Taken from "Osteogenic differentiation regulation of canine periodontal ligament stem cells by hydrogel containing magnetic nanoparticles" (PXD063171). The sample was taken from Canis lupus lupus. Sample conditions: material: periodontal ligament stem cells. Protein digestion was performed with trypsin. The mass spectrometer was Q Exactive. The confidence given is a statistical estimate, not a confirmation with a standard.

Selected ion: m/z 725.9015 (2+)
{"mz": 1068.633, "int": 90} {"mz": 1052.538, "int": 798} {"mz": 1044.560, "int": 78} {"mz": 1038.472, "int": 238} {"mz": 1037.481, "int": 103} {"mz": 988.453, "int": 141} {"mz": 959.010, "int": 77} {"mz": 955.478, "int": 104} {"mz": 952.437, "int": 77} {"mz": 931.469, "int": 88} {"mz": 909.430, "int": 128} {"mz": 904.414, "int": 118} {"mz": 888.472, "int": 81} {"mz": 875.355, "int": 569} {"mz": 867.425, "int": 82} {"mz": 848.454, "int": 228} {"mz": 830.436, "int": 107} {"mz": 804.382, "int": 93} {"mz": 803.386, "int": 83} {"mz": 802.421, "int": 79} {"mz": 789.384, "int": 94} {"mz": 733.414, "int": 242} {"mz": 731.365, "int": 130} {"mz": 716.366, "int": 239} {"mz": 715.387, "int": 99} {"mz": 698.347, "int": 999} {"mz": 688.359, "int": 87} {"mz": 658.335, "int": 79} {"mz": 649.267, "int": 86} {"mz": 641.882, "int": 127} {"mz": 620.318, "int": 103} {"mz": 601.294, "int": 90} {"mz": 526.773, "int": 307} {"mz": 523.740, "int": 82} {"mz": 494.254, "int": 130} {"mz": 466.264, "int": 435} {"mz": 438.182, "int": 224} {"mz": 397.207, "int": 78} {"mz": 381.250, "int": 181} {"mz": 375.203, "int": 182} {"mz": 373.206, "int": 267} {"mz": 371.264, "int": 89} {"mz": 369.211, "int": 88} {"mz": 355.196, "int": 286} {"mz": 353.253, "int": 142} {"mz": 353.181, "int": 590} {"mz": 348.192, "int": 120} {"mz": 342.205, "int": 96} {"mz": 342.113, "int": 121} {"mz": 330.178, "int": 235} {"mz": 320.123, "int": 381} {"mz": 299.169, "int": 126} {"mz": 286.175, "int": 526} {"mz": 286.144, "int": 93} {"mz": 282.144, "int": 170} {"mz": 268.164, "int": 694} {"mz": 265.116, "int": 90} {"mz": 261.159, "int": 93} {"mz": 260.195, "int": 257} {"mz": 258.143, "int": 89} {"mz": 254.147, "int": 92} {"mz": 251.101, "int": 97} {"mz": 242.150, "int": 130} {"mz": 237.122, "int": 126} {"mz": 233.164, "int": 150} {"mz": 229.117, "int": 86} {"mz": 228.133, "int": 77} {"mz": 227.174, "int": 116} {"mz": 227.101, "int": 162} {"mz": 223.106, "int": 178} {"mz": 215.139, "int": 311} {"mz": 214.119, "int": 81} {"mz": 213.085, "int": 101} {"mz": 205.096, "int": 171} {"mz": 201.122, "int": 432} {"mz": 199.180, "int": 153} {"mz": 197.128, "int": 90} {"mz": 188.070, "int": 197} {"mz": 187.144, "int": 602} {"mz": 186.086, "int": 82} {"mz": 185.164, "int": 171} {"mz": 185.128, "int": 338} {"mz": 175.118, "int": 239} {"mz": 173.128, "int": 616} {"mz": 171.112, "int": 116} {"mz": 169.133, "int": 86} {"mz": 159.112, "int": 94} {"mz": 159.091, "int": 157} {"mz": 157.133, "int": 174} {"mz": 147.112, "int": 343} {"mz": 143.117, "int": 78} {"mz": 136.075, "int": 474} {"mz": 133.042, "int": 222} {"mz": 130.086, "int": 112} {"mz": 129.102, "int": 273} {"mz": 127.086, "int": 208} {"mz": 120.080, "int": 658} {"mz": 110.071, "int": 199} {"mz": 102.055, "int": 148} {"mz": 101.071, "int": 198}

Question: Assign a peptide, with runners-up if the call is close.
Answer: {"LATLPEKPPAIDW": "99%"}

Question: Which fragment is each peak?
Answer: 102.055 (imm(E)); 157.133 (a2); 159.091 (imm(W)); 185.128 (b2); 205.096 (y1); 268.164 (b3-18); 286.175 (b3); 320.123 (y2); 355.196 (int PEK); 381.250 (b4-18); 397.207 (int PAID); 526.773 (y9(2+)); 601.294 (y5); 698.347 (y6); 955.478 (y8); 1052.538 (y9)

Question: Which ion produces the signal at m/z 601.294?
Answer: The signal at m/z 601.294 corresponds to y5, namely the last 5 residues (PAIDW), charge 1+.

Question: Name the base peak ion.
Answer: mz=698.347; ion=y6; description=the last 6 residues (PPAIDW), charge 1+

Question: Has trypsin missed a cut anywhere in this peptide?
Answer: Count: 0.

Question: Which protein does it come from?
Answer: ATP synthase subunit d, mitochondrial (A0A8C0SX64), residues 131 to 143; it is shared, with other genes numbering 35.